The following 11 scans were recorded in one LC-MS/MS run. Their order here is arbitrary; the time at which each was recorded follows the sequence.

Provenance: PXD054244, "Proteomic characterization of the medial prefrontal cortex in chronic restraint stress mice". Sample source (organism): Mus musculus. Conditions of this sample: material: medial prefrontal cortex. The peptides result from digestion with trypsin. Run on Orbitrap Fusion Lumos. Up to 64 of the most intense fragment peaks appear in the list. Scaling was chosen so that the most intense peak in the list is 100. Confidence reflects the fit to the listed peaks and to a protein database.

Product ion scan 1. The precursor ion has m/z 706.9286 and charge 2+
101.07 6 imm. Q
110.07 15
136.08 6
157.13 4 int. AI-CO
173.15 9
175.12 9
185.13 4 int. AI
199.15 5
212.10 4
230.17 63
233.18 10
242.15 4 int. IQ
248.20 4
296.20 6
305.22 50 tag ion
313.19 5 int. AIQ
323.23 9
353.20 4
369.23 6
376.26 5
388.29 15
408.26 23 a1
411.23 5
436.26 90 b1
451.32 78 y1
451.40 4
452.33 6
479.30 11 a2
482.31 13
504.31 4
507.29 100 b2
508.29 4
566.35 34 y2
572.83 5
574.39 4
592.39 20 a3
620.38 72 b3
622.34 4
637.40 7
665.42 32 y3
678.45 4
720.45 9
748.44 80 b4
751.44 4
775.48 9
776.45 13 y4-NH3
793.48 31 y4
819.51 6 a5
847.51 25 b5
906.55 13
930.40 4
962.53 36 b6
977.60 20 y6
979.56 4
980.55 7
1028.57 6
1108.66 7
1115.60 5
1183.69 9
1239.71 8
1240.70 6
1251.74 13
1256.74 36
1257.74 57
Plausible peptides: {"(tmtpro)-MAIQVDK(tmtpro)": 0.99}
tR = 35.0 min

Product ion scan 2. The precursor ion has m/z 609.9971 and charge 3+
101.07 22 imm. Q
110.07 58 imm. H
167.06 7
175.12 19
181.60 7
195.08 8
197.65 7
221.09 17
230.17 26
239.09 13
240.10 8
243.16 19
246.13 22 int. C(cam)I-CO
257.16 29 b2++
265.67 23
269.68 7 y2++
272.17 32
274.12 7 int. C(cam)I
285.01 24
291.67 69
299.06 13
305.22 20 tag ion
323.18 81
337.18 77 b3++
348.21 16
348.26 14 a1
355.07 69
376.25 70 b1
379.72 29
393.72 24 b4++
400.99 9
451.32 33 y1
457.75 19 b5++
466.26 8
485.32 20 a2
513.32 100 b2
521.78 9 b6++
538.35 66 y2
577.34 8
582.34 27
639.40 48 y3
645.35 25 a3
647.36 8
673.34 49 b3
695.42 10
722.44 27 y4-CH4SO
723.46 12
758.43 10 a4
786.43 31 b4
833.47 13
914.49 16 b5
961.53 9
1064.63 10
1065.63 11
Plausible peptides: {"(tmtpro)-AHC(cam)IQQM(ox)TSK(tmtpro)": 0.99}
tR = 20.6 min

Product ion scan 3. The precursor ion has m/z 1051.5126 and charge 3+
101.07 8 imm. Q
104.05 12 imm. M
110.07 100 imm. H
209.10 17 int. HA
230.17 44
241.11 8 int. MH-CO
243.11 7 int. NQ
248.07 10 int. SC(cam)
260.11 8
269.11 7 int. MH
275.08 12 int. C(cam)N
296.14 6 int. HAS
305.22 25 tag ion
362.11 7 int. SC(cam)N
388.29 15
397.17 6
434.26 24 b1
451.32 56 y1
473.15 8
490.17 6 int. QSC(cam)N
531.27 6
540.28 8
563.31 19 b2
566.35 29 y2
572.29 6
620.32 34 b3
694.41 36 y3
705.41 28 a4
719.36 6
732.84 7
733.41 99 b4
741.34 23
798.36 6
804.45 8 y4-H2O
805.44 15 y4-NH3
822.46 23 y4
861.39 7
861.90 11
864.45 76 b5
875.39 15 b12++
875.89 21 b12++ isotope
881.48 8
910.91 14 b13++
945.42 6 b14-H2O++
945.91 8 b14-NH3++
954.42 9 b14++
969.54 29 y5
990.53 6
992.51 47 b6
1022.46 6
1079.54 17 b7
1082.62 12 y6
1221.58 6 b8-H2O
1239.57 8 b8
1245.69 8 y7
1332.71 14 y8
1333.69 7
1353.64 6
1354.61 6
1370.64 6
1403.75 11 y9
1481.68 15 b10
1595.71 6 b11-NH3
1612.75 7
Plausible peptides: {"(tmtpro)-EEGLMQSC(cam)NQMHASYLFQQDK(tmtpro)": 0.99}
tR = 40.7 min

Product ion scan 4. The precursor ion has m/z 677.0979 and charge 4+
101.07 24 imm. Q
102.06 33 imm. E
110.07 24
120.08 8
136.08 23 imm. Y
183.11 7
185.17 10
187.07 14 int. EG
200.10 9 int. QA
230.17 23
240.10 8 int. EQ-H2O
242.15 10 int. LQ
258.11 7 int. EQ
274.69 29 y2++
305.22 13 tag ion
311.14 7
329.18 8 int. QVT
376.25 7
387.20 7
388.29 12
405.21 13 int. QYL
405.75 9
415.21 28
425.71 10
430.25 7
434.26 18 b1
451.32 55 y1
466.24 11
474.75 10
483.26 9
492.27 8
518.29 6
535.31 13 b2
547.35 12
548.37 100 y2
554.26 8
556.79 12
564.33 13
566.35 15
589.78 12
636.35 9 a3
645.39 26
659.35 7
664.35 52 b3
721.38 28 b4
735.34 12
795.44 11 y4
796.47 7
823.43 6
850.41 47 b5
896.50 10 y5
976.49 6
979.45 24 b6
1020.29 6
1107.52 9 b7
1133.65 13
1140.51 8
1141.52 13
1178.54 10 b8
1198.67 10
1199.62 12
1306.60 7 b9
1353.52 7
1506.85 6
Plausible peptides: {"(tmtpro)-ETEGEEQAQYLQVTSC(cam)PK(tmtpro)": 0.99}
tR = 35.7 min

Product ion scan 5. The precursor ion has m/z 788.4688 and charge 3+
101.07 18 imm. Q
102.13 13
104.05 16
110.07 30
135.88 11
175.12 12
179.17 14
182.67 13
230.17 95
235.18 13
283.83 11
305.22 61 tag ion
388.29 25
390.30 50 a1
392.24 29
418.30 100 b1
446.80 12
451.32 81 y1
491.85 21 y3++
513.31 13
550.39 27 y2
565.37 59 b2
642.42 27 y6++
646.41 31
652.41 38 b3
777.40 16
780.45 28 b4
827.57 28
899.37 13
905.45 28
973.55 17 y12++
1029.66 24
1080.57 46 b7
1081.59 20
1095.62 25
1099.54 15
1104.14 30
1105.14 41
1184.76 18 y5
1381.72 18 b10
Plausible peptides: {"(tmtpro)-LFSQGQDVSDK(tmtpro)VK(tmtpro)": 0.99}
tR = 37.0 min

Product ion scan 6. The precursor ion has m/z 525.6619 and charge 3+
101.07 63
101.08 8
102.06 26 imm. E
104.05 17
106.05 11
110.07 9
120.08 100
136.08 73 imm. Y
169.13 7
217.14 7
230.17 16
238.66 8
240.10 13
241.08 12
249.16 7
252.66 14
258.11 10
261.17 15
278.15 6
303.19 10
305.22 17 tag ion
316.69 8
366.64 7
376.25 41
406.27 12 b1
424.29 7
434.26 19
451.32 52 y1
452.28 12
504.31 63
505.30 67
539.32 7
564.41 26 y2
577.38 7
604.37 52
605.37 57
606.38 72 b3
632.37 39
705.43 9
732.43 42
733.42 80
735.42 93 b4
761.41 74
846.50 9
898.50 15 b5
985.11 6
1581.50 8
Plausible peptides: {"(tmtpro)-TTVEYLIK(tmtpro)": 0.98}
tR = 42.5 min

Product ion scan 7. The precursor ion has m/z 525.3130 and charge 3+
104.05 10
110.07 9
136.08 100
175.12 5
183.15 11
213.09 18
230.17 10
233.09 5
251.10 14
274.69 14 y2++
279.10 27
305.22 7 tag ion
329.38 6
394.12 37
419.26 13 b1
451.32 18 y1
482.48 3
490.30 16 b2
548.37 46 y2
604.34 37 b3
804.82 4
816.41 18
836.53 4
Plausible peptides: {"(tmtpro)-NANPDPLPK(tmtpro)": 0.99}
tR = 29.4 min

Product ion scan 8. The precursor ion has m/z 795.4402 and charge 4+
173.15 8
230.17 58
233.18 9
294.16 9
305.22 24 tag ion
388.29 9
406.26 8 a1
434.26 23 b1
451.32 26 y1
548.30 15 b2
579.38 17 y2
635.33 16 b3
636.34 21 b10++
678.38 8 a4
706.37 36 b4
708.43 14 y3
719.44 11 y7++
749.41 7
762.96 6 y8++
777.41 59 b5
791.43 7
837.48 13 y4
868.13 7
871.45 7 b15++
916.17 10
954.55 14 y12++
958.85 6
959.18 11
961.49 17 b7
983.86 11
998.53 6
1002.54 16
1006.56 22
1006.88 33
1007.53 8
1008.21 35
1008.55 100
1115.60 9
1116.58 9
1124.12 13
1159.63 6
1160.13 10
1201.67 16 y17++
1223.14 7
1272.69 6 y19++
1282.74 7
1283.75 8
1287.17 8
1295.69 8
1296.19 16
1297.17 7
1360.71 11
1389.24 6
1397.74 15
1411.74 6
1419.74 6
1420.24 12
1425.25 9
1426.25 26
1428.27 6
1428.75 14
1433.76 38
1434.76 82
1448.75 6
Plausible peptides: {"(tmtpro)-ENSAAPSPGRPQSASPAK(tmtpro)EEQK(tmtpro)": 0.99}
tR = 21.1 min

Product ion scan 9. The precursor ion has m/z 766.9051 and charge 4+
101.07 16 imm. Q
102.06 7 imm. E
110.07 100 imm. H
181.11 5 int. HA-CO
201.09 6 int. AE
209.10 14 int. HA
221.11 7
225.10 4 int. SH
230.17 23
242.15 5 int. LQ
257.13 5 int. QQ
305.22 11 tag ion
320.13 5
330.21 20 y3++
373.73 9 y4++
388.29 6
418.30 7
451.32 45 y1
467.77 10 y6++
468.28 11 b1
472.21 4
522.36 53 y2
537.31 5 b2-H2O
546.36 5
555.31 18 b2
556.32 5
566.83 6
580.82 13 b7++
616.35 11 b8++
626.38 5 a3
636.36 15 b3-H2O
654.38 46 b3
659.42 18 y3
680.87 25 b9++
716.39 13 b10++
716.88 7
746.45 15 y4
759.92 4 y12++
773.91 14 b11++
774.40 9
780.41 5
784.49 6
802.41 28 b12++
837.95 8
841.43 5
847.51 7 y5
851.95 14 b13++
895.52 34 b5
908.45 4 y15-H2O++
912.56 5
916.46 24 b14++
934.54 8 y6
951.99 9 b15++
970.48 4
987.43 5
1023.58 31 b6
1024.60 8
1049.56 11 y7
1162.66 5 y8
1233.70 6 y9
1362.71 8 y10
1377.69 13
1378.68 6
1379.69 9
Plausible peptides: {"(tmtpro)-YSVLQQHAEADGVEALDSTSHAK(tmtpro)": 0.99}
tR = 38.6 min

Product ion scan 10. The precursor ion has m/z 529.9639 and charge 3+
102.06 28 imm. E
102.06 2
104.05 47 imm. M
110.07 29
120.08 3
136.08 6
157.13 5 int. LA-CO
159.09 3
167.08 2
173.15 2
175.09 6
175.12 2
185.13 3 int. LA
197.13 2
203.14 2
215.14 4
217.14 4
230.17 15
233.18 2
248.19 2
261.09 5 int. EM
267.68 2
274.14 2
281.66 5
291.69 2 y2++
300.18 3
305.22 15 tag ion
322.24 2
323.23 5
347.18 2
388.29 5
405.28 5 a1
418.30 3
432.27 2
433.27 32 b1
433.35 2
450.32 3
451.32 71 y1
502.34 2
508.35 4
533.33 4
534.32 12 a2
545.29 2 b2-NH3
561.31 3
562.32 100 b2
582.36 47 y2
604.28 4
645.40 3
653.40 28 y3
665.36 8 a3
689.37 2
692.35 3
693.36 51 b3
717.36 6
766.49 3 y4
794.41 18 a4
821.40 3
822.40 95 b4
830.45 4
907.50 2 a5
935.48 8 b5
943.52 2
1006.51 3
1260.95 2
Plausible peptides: {"(tmtpro)-QEMELAMK(tmtpro)": 0.99}
tR = 37.5 min

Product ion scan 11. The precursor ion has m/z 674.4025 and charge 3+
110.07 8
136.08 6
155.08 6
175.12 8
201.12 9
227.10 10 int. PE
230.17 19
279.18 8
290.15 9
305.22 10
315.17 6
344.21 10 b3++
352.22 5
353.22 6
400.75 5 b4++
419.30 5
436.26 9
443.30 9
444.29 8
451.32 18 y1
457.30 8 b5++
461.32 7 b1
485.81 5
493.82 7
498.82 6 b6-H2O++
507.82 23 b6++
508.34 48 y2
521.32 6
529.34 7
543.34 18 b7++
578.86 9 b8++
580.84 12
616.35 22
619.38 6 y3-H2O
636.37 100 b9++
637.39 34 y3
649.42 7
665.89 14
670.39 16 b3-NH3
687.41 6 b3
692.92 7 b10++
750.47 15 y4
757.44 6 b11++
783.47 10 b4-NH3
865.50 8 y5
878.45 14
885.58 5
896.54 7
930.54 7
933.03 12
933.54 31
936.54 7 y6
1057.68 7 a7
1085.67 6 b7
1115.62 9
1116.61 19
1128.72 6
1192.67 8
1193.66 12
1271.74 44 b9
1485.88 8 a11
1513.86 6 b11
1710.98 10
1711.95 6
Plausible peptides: {"(tmtpro)-RPELLTAADLEGK(tmtpro)": 0.99}
tR = 38.6 min